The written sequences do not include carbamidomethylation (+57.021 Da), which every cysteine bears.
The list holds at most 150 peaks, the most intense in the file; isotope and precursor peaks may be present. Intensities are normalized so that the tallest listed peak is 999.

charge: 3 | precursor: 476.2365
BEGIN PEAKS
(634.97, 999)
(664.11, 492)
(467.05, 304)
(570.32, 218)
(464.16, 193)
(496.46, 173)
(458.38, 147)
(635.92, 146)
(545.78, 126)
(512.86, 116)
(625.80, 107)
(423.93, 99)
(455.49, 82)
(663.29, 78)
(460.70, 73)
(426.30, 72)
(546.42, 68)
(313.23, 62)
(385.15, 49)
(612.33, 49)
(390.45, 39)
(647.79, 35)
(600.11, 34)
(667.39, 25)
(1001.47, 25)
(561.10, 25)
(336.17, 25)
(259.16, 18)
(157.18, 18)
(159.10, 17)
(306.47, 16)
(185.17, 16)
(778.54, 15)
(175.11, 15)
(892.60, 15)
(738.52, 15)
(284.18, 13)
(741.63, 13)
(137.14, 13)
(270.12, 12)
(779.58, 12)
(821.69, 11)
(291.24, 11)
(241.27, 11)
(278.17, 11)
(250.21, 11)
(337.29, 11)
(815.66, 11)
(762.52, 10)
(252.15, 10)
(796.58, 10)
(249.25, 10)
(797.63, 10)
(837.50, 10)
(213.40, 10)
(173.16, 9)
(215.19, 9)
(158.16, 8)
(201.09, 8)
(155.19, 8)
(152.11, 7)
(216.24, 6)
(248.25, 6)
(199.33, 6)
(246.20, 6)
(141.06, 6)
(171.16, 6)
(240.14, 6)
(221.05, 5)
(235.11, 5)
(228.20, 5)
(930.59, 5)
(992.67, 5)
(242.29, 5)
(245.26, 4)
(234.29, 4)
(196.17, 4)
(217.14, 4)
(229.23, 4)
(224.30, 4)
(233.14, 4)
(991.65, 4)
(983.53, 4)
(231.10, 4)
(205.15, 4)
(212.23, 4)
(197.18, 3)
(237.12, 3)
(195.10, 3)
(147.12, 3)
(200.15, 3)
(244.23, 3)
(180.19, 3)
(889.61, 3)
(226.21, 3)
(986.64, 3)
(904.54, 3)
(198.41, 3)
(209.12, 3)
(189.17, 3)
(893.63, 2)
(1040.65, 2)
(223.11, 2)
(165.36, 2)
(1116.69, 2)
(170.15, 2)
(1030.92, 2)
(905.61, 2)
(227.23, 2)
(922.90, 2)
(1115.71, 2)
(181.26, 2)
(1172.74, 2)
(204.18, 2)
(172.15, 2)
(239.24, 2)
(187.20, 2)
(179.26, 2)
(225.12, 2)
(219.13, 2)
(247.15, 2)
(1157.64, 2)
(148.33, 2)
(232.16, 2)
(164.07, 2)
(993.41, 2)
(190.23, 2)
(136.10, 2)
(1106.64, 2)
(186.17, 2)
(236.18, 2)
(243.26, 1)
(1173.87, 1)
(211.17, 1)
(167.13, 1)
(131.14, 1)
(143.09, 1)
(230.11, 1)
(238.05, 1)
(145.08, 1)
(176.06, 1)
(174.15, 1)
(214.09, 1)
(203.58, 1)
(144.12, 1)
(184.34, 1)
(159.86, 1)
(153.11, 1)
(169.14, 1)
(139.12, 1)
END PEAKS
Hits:
#1 GTEDFK[+8.0142]EDAIQR[+10.0083] 0.99
Modified residues: a heavy SILAC label on K6 and a heavy SILAC label on R12; Matched intensity: 40%; Cleavages seen: 6 of 11; Source protein: Allophanate hydrolase subunit 2 (NWMN_0686, A0A0H3KF20); Residues: 199-210; Precursor neutral mass: 1425.688 Da; Residues the ladder does not order: G1-T2, F5-E7, D8-A9, Q11-R12
Ion assignments: y2 (313.23); y3 (426.30); y5 (612.33); y8(2+) (512.86); y9(2+) (570.32); y10(2+) (634.97); y10(3+) (423.93); b9 (1001.47); y10-H2O(2+) (625.80); b4-H2O (385.15)

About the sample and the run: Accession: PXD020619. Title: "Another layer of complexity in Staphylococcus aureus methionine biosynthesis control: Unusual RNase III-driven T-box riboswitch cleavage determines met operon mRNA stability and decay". Species of origin: Staphylococcus aureus subsp. aureus str. Newman. The sample: strain: Newman; material: cells; medium: chemically defined medium without methionine; treatment: methionine addition after methionine deprivation; dose: 10 mM methionine. The proteins underwent trypsin digestion. Fragments were measured at unit resolution, so match them within 0.5 m/z.